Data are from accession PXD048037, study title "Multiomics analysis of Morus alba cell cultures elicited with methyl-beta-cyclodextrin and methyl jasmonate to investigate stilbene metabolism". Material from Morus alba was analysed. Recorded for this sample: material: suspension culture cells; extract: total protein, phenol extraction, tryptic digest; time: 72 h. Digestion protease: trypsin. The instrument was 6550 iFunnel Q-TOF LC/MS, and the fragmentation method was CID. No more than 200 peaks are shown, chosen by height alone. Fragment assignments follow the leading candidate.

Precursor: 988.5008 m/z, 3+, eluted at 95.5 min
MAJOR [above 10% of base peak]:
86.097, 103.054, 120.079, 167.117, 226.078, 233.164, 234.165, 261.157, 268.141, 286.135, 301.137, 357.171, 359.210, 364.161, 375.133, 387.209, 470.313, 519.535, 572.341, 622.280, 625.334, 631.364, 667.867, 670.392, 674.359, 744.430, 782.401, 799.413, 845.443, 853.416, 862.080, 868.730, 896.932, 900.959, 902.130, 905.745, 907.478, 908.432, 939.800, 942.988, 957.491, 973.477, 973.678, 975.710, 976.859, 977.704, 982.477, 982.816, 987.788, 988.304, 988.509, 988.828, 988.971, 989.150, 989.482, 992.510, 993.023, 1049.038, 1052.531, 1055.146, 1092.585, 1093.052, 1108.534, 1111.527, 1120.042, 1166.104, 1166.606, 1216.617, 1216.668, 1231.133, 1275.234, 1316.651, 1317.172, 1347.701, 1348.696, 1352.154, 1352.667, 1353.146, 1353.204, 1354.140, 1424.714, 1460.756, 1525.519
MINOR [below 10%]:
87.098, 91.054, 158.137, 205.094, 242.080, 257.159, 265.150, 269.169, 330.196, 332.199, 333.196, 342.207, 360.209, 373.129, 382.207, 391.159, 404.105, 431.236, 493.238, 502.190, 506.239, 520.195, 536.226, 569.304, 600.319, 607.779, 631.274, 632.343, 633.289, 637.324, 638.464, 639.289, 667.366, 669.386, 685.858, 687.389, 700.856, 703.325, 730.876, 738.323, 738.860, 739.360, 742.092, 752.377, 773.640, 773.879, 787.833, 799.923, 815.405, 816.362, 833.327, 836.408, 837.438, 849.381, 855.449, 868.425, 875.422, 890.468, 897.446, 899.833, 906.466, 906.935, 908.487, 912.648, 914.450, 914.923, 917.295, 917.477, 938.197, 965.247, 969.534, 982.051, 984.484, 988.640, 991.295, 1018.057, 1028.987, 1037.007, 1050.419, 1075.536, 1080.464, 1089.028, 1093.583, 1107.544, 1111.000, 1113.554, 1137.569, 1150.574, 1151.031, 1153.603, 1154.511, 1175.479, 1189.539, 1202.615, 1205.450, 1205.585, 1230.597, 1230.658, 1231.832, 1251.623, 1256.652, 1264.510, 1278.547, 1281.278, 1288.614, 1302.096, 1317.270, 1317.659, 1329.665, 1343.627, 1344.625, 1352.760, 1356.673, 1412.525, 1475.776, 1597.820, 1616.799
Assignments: 86.097 [imm L/I], 120.079 [imm F], 233.164 [a2+], 234.165 [a2+ isotope], 261.157 [b2+], 332.199 [b3+], 431.236 [y4+], 631.364 [y6+], 633.289 [b6+], 674.359 [y12++], 744.430 [y7+], 799.413 [y14++], 849.381 [b8-H2O+], 890.468 [y8-NH3+], 914.450 [b17++], 992.510 [y18++], 1028.987 [b19++], 1049.038 [y19++], 1092.585 [y20++], 1166.104 [y21++], 1166.606 [y21++ isotope], 1216.617 [b22++], 1316.651 [y24++], 1329.665 [y12-H2O+], 1347.701 [y12+], 1348.696 [y12+ isotope], 1352.154 [y25++], 1352.667 [y25++ isotope], 1460.756 [y13+], 1597.820 [y14+], 1616.799 [b15+]
Leading candidate: FLAGDEFSLADLSHLPNTQYLVTAANR, 99%
Modified residues: none
Calculated mass: 2962.4825 Da
Error: -0.6 ppm
Bond coverage: 15 of 26
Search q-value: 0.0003
Protein match: glutathione transferase (L484_011651, W9RF77)
Location: 159-185
Measured neutral mass: 2962.481 Da